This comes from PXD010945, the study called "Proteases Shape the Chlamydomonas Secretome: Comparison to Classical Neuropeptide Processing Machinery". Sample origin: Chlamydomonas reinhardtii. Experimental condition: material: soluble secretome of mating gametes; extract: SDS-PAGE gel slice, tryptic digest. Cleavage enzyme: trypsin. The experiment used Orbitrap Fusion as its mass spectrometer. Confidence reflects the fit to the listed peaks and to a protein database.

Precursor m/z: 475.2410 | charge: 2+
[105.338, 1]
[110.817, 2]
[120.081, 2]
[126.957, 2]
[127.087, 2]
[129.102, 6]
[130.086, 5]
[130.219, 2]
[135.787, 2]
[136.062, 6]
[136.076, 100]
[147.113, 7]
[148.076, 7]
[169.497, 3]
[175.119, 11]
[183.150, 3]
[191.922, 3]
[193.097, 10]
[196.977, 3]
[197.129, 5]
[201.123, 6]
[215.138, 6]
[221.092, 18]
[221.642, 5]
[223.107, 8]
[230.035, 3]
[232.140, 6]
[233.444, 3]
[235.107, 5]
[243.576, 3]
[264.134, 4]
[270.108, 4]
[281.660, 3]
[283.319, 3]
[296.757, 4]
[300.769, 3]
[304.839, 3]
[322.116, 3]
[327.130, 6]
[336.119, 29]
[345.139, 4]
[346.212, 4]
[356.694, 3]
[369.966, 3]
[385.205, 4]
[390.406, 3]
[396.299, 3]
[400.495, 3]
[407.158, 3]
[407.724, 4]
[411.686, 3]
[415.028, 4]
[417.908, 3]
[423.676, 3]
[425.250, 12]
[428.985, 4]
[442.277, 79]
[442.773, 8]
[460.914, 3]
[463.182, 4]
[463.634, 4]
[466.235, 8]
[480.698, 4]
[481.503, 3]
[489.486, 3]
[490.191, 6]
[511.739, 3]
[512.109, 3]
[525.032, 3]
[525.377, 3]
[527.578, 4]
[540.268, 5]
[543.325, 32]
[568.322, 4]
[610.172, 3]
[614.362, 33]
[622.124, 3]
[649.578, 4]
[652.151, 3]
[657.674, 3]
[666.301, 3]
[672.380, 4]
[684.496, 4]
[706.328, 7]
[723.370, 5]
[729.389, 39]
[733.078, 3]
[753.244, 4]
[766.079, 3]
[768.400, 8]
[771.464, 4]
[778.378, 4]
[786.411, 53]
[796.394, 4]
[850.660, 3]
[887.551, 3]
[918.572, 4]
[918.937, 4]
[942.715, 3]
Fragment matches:
| m/z | ion |
|---|---|
| 136.076 | imm Y |
| 442.277 | y(4) |
| 786.411 | y(8) |
| 729.389 | y(7) |
| 614.362 | y(6) |
| 543.325 | y(5) |
| 336.119 | b(3) |
| 221.092 | b(2) |
| 425.250 | y(4)-NH3 |
| 175.119 | y(1) |
| 193.097 | a(2) |
| 466.235 | precursor-H2O²⁺ |
| 768.400 | y(8)-H2O |
| 232.140 | y(2) |
| 490.191 | b(5)-H2O |
| 221.642 | y(4)²⁺ |
| 345.139 | internal-GDAT |
| 407.158 | b(4) |
Sequence: YGDATPLGR [very strong]
Elemental formula: C41H64N12O14; Error: +1.0 ppm; Bond coverage: 7 of 8; Source protein: Peptidyl-prolyl cis-trans isomerase (CHLRE_13g588100v5, A8HUU9); Position in protein: 45-53